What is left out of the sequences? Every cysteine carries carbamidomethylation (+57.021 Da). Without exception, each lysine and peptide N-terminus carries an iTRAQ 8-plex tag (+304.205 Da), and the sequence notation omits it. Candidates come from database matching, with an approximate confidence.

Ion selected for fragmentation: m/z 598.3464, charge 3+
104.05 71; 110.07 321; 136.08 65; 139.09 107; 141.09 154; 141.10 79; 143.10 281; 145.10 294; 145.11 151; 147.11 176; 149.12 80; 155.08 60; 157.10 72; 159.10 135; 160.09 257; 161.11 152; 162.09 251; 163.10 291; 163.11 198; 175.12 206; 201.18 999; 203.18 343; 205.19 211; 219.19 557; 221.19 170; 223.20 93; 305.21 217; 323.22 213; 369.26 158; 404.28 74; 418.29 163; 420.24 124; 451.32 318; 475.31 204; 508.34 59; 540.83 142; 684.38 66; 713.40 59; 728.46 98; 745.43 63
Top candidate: KVEDMMK
ID confidence: very likely
Other contenders: none
Molecular formula: C57[13C]21H137N18[15N]3O21S2
Mass error: -10.1 ppm
Taxon: Homo sapiens
Observed mass: 1792.017 Da
Identified fragments:
ion	m/z
y1	451.32
b1^2	369.26
b4^2	540.83
imm M	104.05
y3	713.40

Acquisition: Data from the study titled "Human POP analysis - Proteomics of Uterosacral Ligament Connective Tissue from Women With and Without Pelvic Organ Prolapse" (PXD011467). Derived from Homo sapiens. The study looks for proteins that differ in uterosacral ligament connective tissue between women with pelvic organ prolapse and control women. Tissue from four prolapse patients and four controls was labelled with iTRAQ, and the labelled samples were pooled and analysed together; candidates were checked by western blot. Sample conditions: material: uterosacral ligament connective tissue. Proteins were digested with trypsin. Which instrument? Q Exactive.